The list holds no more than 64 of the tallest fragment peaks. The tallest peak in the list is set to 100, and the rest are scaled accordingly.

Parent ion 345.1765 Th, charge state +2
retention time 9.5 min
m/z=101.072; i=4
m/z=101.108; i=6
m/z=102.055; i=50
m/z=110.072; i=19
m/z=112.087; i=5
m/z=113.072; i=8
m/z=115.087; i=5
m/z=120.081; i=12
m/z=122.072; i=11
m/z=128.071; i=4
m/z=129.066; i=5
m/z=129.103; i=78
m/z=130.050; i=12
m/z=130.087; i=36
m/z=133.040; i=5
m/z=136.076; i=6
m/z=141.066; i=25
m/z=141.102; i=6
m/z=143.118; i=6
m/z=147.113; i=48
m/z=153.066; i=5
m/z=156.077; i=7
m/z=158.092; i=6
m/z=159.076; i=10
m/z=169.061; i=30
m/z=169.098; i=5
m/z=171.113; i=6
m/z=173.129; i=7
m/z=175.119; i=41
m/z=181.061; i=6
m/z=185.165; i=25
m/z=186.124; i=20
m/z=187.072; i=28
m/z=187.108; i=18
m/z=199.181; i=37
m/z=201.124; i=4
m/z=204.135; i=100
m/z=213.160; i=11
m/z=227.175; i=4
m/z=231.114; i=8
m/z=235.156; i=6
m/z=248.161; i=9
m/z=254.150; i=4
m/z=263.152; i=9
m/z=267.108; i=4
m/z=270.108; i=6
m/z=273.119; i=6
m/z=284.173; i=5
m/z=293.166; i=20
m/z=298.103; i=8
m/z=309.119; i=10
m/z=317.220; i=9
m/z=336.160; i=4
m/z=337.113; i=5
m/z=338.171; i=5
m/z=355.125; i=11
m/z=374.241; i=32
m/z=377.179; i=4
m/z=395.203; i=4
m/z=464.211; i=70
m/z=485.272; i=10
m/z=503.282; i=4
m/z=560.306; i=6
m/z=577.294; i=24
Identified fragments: 147.113 y1, 204.135 y2, 317.220 y3, 374.241 y4, 503.282 y5, 560.306 y6, 187.072 b2, 129.103 y1-H2O, 130.087 y1-NH3, 186.124 y2-H2O, 187.108 y2-NH3, 485.272 y5-H2O, 169.061 b2-H2O, 298.103 b3-H2O, 355.125 b4-H2O, 102.055 a1, 159.076 a2, 101.108 imm. K
Candidate peptides:
1. EGEGLGK: 0.99
Mods: none | Formula: C28H48N8O12 | Calculated monoisotopic mass: 688.3392 Da | Precursor neutral mass: 688.338 Da | Order not fixed by the main ion series: none

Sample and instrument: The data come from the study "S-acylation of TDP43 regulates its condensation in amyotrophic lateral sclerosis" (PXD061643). The specimen is from Homo sapiens. The sample: strain: SH-SY5Y; material: cells; genotype: TurboID-TDP43 wild type; extract: streptavidin pull-down. Protein cleavage by trypsin. MS instrument: Q Exactive | fragmentation: HCD.